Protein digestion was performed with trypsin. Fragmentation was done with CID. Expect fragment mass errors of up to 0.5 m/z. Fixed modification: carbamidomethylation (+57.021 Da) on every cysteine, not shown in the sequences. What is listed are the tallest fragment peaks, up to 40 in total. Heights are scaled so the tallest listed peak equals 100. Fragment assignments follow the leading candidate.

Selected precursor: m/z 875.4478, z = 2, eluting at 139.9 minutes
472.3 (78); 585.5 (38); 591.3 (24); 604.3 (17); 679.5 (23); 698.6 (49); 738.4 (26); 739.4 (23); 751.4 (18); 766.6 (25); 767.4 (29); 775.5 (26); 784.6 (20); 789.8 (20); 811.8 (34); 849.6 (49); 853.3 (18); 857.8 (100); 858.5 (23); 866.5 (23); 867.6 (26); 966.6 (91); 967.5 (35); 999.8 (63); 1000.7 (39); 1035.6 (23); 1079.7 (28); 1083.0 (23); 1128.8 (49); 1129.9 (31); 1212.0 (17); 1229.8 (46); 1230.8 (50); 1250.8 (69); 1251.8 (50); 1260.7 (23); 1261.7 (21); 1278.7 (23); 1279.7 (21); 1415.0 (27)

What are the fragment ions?
591.3: y(5), 738.4: y(6) +F, 867.6: y(7) +E, 966.6: y(8) +V, 1079.7: y(9) +I, 1250.8: y(11) +GN, 775.5: y(14)^2+ +AEV, 784.6: b(8), 767.4: b(8)-NH3, 766.6: b(8)-H2O or y(14)-H2O^2+, 967.5: y(8) isotope, 1251.8: y(11) isotope

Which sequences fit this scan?
TVAEVGNIVEFMDGLR (confidence 99%)

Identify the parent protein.
Uncharacterized protein (NWMN_0898, A0A0H3K791), residues 2 to 17.

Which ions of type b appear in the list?
b8.

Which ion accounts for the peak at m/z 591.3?
The peak at m/z 591.3 is y(5): the last 5 residues (MDGLR), charge 1+.